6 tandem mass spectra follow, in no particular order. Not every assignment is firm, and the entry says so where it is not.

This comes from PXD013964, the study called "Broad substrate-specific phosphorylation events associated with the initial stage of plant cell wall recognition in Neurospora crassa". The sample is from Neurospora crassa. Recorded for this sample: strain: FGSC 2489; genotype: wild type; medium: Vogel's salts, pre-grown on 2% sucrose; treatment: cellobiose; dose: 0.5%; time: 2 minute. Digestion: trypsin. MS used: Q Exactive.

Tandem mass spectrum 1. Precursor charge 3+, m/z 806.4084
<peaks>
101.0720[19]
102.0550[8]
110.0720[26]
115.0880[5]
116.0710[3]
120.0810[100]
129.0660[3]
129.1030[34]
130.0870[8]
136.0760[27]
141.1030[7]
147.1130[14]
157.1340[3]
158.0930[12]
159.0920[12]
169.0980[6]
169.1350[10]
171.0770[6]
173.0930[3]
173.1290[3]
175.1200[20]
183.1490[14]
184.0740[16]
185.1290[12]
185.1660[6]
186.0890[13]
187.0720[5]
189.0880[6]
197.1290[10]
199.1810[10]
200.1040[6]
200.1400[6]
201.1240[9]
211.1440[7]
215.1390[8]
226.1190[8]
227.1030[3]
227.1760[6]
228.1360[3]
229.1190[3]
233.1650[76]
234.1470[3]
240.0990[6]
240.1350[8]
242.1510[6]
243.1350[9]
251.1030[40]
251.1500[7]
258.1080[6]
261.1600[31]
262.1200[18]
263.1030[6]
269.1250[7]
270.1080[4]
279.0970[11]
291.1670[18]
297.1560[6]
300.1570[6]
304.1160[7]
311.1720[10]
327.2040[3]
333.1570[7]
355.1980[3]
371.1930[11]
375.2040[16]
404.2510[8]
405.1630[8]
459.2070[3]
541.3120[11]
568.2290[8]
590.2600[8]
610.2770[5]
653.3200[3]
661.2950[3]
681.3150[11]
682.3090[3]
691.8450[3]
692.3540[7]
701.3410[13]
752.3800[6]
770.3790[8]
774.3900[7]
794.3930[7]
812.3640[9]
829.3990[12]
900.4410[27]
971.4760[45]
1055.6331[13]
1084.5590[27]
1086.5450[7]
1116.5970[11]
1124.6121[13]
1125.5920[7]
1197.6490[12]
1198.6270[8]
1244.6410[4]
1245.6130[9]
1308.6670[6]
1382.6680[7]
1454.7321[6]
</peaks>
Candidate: IFNATSTDIEQLLAAQC(cam)HIGSK 99%
Ions assigned: 147.1130 (y1+), 234.1470 (y2+), 291.1670 (y3+), 404.2510 (y4+), 541.3120 (y5+), 701.3410 (y6+), 829.3990 (y7+), 900.4410 (y8+), 971.4760 (y9+), 1084.5590 (y10+), 1197.6490 (y11+), 261.1600 (b2+), 375.2040 (b3+), 129.1030 (y1-H2O+), 130.0870 (y1-NH3+), 1308.6670 (y12-NH3+), 233.1650 (a2+), 157.1340 (internal LA-CO), 158.0930 (internal NA-CO), 171.0770 (internal TS-H2O), 173.0930 (internal AT), 185.1290 (internal LA), 186.0890 (internal NA), 189.0880 (internal TS), 199.1810 (internal LL-CO), 200.1040 (internal AQ), 201.1240 (internal DI-CO), 215.1390 (internal IE-CO), 227.1760 (internal LL), 229.1190 (internal DI), 240.0990 (internal EQ-H2O), 242.1510 (internal QL), 243.1350 (internal IE), 251.1500 (internal HI), 258.1080 (internal EQ), 262.1200 (internal FN), 304.1160 (internal STD), 333.1570 (internal FNA), 371.1930 (internal IEQ), 405.1630 (internal TSTD), 459.2070 (internal TDIE), 101.0720 (Q immonium), 102.0550 (E immonium), 110.0720 (H immonium), 120.0810 (F immonium)

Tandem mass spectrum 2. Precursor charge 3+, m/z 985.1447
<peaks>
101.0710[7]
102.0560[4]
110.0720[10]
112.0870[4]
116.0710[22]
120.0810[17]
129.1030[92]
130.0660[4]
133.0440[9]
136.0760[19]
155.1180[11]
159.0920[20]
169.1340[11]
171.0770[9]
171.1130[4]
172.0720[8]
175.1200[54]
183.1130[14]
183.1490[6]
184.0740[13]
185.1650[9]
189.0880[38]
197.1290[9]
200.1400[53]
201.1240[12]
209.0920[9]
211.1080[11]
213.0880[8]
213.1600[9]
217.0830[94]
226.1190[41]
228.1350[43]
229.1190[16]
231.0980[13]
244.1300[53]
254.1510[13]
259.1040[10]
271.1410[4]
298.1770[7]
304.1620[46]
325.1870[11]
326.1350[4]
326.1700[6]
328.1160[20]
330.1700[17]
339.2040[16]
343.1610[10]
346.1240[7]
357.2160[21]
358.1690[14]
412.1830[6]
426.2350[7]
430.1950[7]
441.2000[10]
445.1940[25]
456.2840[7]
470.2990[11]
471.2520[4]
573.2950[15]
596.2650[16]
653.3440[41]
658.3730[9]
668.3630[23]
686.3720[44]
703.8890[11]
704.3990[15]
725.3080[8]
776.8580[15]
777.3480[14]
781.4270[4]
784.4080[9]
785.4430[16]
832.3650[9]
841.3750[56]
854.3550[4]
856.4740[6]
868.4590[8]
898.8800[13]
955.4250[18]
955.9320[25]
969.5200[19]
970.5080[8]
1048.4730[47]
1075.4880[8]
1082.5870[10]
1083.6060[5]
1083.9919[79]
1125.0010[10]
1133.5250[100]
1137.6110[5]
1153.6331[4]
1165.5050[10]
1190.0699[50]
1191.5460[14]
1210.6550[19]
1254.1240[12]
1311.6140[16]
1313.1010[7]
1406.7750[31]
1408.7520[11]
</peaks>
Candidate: SEIDKIVAWLDENQQATREEYEER picked at isotope +2 99%
Ions assigned: 175.1200 (y1+), 304.1620 (y2+), 596.2650 (y4+), 725.3080 (y5+), 854.3550 (y6+), 776.8580 (y12++), 841.3750 (y13++), 898.8800 (y14++), 955.4250 (y15++), 1048.4730 (y16++), 1083.9919 (y17++), 1133.5250 (y18++), 1190.0699 (y19++), 1254.1240 (y20++), 1311.6140 (y21++), 217.0830 (b2+), 330.1700 (b3+), 445.1940 (b4+), 573.2950 (b5+), 686.3720 (b6+), 785.4430 (b7+), 856.4740 (b8+), 1165.5050 (y9-NH3+), 832.3650 (y13-H2O++), 1075.4880 (y17-NH3++), 1125.0010 (y18-NH3++), 668.3630 (b6-H2O+), 189.0880 (a2+), 171.1130 (internal VA), 185.1650 (internal IV-CO), 201.1240 (internal ID-CO), 213.1600 (internal IV), 229.1190 (internal ID), 244.1300 (internal DK), 357.2160 (internal IDK), 456.2840 (internal DKIV), 470.2990 (internal IDKI), 101.0710 (Q immonium), 102.0560 (E immonium), 112.0870 (R-NH3 immonium), 136.0760 (Y immonium), 159.0920 (W immonium), 955.9320 (y15++ M+1)

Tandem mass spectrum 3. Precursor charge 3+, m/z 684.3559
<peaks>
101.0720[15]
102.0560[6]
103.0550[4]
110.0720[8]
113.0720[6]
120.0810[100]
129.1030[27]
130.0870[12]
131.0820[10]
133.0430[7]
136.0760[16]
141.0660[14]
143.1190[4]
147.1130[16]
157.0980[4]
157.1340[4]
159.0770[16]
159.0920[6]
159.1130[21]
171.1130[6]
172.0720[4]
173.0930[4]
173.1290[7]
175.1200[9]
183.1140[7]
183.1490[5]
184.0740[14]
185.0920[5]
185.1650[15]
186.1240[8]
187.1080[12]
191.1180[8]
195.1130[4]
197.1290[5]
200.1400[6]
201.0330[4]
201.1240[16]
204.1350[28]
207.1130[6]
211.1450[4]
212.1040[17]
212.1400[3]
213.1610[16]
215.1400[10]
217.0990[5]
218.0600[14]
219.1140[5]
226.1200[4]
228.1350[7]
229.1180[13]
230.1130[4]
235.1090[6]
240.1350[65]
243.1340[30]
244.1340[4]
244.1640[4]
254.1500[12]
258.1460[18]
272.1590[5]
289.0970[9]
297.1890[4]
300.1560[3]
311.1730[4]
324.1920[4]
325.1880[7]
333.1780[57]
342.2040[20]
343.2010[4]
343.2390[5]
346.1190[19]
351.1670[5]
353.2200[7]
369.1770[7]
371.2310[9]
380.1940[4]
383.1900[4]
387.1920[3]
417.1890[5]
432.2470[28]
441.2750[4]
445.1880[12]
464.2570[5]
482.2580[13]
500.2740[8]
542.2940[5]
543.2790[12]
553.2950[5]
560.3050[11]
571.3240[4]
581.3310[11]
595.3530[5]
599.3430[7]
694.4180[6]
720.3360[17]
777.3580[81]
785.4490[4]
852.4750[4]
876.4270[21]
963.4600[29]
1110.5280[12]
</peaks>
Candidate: not identified

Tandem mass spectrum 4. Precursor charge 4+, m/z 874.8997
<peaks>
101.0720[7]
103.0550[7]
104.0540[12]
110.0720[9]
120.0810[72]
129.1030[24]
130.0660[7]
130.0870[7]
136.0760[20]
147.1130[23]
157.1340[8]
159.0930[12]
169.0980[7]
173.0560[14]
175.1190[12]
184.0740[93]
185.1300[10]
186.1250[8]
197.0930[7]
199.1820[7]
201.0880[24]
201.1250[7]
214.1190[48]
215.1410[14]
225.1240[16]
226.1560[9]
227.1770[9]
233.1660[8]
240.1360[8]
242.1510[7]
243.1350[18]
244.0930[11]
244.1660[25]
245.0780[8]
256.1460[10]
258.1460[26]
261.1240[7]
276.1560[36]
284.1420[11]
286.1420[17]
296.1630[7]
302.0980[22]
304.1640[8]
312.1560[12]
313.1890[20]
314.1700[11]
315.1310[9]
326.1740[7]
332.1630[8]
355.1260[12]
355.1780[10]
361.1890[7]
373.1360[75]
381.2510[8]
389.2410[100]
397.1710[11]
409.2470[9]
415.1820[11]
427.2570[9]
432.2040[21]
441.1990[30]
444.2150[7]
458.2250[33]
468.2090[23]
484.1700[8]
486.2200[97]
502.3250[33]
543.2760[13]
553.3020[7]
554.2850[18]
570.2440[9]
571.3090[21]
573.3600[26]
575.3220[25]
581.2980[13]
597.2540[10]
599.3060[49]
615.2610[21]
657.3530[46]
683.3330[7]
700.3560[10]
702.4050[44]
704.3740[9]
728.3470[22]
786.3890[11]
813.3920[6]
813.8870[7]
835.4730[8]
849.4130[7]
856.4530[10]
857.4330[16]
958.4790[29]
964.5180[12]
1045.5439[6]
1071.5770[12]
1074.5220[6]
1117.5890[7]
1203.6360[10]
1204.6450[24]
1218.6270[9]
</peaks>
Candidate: VNVFLTTMDN(deam)FAAMNEAYDEFITAEPKPC(cam)R picked at isotope +1 45%; else VNVFLTTMDNFAAMN(deam)EAYDEFITAEPKPC(cam)R picked at isotope +1 30%; else VNVFLTTMDNFAAMNEAYDEFITAEPKPC(cam)R picked at isotope +2 10%
Either deamidation, or the instrument picked a heavier isotope.
Ions assigned (first sequence): 175.1190 (y1+), 432.2040 (y3+), 657.3530 (y5+), 786.3890 (y6+), 857.4330 (y7+), 958.4790 (y8+), 1071.5770 (y9+), 1218.6270 (y10+), 813.3920 (y13++), 214.1190 (b2+), 313.1890 (b3+), 415.1820 (y3-NH3+), 543.2760 (y4-NH3+), 197.0930 (b2-NH3+), 296.1630 (b3-NH3+), 186.1250 (a2+), 315.1310 (internal NEA), 361.1890 (internal NVF), 104.0540 (M immonium), 120.0810 (F immonium), 136.0760 (Y immonium), 813.8870 (y13++ M+1)

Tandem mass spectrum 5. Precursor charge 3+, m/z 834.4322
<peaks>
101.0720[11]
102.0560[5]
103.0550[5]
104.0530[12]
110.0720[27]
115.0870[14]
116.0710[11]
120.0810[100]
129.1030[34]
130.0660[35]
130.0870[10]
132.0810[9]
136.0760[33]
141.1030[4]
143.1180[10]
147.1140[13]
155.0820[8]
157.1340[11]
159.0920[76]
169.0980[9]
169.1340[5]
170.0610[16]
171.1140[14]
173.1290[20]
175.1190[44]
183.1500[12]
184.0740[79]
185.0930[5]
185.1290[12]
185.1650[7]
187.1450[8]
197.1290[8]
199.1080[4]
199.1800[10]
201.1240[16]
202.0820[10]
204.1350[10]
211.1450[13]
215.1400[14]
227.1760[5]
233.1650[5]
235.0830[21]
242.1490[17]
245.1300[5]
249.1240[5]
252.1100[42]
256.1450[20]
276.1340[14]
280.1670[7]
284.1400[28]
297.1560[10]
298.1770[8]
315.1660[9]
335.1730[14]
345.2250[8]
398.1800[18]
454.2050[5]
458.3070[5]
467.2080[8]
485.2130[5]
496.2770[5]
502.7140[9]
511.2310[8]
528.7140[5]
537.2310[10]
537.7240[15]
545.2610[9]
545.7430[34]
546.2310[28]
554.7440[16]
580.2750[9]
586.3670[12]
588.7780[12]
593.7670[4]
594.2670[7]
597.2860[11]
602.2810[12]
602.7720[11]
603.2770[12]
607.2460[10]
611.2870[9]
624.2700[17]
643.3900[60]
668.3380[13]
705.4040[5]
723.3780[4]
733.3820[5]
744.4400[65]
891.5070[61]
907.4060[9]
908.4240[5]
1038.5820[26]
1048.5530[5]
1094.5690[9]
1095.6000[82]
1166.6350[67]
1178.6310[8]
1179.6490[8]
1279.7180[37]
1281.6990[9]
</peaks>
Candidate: NHKEDPWNSILAGFFTGGALAVR picked at isotope +1 99%
Ions assigned: 175.1190 (y1+), 345.2250 (y3+), 458.3070 (y4+), 586.3670 (y6+), 643.3900 (y7+), 744.4400 (y8+), 891.5070 (y9+), 1038.5820 (y10+), 1095.6000 (y11+), 1166.6350 (y12+), 1279.7180 (y13+), 252.1100 (b2+), 624.2700 (b5+), 907.4060 (b7+), 454.2050 (b7++), 511.2310 (b8++), 554.7440 (b9++), 611.2870 (b10++), 235.0830 (b2-NH3+), 607.2460 (b5-NH3+), 502.7140 (b8-NH3++), 545.7430 (b9-H2O++), 546.2310 (b9-NH3++), 602.2810 (b10-H2O++), 602.7720 (b10-NH3++), 143.1180 (internal AV-CO), 157.1340 (internal LA-CO), 171.1140 (internal AV), 173.1290 (internal SI-CO), 184.0740 (internal NS-H2O), 185.1290 (internal LA), 199.1800 (internal IL-CO), 201.1240 (internal SI), 202.0820 (internal NS), 227.1760 (internal IL), 242.1490 (internal LAG), 249.1240 (internal FT), 256.1450 (internal PW-CO), 276.1340 (internal AGF), 284.1400 (internal PW), 297.1560 (internal NSI-H2O), 315.1660 (internal NSI), 398.1800 (internal PWN), 485.2130 (internal PWNS), 102.0560 (E immonium), 110.0720 (H immonium), 120.0810 (F immonium), 159.0920 (W immonium), 603.2770 (b10-NH3++ M+1)

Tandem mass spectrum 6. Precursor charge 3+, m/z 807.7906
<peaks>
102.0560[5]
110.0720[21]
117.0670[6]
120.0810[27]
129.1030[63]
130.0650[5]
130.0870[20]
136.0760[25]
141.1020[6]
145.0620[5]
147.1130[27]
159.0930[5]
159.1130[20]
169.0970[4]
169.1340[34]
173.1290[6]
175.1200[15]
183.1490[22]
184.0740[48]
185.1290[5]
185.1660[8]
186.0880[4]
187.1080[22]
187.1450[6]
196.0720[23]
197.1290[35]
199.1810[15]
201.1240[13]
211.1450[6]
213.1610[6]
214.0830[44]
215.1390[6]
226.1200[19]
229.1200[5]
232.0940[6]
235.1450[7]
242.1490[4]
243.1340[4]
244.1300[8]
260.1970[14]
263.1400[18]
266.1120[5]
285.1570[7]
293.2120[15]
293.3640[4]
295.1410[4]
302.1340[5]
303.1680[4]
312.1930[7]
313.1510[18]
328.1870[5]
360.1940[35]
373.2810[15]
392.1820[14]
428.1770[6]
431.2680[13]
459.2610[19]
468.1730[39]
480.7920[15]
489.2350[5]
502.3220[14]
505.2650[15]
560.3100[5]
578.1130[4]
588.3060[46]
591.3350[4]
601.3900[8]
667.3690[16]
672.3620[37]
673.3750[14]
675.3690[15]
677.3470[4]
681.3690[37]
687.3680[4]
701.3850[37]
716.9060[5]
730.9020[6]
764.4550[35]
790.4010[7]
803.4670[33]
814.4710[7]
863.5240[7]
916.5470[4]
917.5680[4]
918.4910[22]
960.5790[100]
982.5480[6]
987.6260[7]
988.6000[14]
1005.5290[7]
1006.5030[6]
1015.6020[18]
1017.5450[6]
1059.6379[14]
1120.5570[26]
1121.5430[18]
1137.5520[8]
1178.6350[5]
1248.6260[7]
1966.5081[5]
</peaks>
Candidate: S(ph)SVDPITLLDKLVPVYVELLK 35%; else SS(ph)VDPITLLDKLVPVYVELLK 30%; else SSVDPIT(ph)LLDKLVPVYVELLK 25%
The site of the modification is ambiguous.
Ions assigned (first sequence): 147.1130 (y1+), 260.1970 (y2+), 373.2810 (y3+), 187.1450 (y3++), 502.3220 (y4+), 601.3900 (y5+), 764.4550 (y6+), 863.5240 (y7+), 960.5790 (y8+), 480.7920 (y8++), 1059.6379 (y9+), 129.1030 (y1-H2O+), 130.0870 (y1-NH3+), 302.1340 (internal SVD), 312.1930 (internal PIT), 360.1940 (internal PVY), 392.1820 (internal YVE), 459.2610 (internal VPVY), 505.2650 (internal YVEL), 588.3060 (internal PVYVE), 701.3850 (internal PVYVEL), 102.0560 (E immonium), 136.0760 (Y immonium)